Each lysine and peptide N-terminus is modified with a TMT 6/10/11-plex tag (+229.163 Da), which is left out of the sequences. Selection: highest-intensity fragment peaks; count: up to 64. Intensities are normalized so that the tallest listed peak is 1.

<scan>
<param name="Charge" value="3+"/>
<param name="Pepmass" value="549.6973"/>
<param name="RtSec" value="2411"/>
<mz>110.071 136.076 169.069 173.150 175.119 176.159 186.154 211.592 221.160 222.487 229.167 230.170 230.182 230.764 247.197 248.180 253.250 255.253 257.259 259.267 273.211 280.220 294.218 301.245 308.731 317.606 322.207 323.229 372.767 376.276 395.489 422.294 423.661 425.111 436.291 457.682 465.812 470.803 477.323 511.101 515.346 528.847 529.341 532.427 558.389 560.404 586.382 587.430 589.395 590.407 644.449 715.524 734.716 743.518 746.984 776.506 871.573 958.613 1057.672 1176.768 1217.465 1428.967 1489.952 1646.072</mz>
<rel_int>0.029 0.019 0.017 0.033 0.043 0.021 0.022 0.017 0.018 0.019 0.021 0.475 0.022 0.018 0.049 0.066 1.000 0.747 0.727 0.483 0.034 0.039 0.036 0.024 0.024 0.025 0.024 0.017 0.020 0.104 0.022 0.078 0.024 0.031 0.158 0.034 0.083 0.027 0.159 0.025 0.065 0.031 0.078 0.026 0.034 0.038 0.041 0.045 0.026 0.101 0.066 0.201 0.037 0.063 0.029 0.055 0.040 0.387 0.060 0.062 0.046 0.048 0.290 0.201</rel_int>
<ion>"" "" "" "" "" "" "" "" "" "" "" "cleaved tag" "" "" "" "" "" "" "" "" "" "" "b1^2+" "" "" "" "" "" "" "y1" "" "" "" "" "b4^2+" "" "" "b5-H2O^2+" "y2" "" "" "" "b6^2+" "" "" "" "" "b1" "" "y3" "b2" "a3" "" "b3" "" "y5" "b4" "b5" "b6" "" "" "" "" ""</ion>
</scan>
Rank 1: KGVQSVITK
Reliability: 99%
Modified residues: only the fixed ones | Calculated monoisotopic mass: 1646.0699 Da | Precursor mass error: +0.1 ppm | Bonds covered: 8 of 8 | Observed mass: 1646.070 Da | Order taken from the database: none

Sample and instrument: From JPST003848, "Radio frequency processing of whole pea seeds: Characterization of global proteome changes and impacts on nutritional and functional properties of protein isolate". Sample species: Lathyrus oleraceus subsp. oleraceus. Sample details: material: seed protein isolate. Cleaved with trypsin. Mass spectrometer used: Q Exactive.